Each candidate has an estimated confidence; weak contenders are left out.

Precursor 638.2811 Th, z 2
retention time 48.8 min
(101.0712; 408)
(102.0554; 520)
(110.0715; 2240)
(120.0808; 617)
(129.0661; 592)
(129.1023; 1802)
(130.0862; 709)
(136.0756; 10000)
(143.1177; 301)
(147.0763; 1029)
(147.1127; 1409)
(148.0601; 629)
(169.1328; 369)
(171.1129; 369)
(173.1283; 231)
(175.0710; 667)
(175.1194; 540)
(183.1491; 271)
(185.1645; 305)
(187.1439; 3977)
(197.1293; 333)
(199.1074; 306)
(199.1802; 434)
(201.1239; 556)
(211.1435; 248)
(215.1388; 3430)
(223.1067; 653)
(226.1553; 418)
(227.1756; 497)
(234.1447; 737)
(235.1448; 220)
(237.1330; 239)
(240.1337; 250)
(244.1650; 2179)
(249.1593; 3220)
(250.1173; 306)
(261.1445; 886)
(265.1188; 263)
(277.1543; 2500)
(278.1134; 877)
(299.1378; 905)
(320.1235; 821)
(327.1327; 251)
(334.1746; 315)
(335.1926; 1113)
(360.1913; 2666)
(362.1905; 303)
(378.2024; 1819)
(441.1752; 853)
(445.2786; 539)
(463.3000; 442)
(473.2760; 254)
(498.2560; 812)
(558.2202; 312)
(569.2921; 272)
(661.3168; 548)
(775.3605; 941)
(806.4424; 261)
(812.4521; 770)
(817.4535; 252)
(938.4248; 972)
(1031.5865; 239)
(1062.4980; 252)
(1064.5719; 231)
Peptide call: SSYYNYYTSK, 0.99
PTMs: none; Elemental formula: C59H78N12O20; Monoisotopic mass: 1274.5455 Da; Bonds covered: 8 of 9; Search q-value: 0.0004; Residues the ladder does not order: none
Peak labels: y1-H2O (129.1023); y1-NH3 (130.0862); imm(Y) (136.0756); a2 (147.0763); y1 (147.1127); b2 (175.0710); y2 (234.1447); b3-H2O (320.1235); y3 (335.1926); internal-YYN (441.1752); y4 (498.2560); y5 (661.3168); y6 (775.3605); y7 (938.4248)

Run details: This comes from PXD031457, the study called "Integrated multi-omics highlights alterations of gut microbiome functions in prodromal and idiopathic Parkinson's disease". Sample details: organism: human gut metagenome; material: feces. Digestion: trypsin. The instrument used was Q Exactive HF.